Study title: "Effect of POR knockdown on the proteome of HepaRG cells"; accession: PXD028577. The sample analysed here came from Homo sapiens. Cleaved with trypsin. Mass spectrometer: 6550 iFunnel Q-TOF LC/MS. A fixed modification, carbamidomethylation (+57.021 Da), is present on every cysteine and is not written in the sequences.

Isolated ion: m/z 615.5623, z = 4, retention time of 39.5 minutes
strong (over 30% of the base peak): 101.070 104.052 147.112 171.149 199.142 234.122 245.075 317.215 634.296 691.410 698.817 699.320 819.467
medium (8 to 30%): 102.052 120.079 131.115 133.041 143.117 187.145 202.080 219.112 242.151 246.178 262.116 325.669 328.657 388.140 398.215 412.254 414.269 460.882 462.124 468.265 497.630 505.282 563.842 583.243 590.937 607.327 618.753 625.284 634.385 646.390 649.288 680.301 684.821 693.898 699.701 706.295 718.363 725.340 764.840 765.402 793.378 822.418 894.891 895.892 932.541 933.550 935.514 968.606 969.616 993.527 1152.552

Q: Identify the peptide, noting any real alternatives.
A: VVGIHMQGLGCDEMLQGFAVAVK
Assignment confidence: 99%

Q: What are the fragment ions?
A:
- imm. Q, 101.070
- imm. M, 104.052
- imm. F, 120.079
- imm. C(cam), 133.041
- y1, 147.112
- a2, 171.149
- b2, 199.142
- FA internal, 219.112
- DE internal, 245.075
- y2, 246.178
- y3, 317.215
- GCDE internal, 462.124
- b9^2, 468.265
- b12-H2O^2, 625.284
- b12^2, 634.296
- y6, 634.385
- y7, 691.410
- b13^2, 698.817
- b13^2+i, 699.320
- y13-H2O^2, 725.340
- b7, 765.402
- y8, 819.467
- b8, 822.418
- y9, 932.541
- y9+i, 933.550
- b9, 935.514
- b11, 1152.552